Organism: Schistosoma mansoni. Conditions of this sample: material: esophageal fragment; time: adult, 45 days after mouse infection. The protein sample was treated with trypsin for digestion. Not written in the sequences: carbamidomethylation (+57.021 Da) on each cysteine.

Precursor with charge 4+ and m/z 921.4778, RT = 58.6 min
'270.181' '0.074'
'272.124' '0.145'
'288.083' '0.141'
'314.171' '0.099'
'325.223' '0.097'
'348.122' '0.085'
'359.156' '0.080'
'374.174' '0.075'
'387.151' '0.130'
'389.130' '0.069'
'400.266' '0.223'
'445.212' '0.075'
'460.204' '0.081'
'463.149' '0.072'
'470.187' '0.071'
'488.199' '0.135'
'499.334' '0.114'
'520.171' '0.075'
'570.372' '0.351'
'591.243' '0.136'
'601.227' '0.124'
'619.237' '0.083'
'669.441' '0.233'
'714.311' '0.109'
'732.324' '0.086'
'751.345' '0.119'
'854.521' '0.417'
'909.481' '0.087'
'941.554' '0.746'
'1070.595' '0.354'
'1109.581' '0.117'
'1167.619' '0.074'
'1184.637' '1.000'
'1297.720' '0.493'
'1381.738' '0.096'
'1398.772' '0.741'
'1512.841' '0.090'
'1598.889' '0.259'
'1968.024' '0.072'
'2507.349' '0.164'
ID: MTDDGVLMLEAPVKVDQNQSLTLNESGQVAVRPK
Estimated probability: 99%
Molecular formula: C156H264N44O54S2 | Mass error: +3.1 ppm | Explained intensity: 89% | Backbone bonds with an ion: 17 of 33 | Order not fixed by the main ion series: M1-D3, M8-A11, P12-Q19, S20-L21, G27-Q28, R32-K34
Labelled peaks:
| m/z | ion |
|---|---|
| 270.181 | int GVL |
| 272.124 | int DGV |
| 288.083 | int DDG |
| 314.171 | int LEA |
| 325.223 | int PVK |
| 348.122 | b3 |
| 374.174 | int MLE |
| 387.151 | int DDGV |
| 389.130 | int TDDG |
| 400.266 | y3 |
| 445.212 | int MLEA |
| 463.149 | b4 |
| 499.334 | y4 |
| 520.171 | b5 |
| 570.372 | y5 |
| 591.243 | a6 |
| 601.227 | b6-H2O |
| 619.237 | b6 |
| 669.441 | y6 |
| 714.311 | b7-H2O |
| 732.324 | b7 |
| 854.521 | y8 |
| 941.554 | y9 |
| 1070.595 | y10 |
| 1167.619 | y11-NH3 |
| 1184.637 | y11 |
| 1297.720 | y12 |
| 1381.738 | y13-NH3 |
| 1398.772 | y13 |
| 1598.889 | y15 |
| 2507.349 | y23 |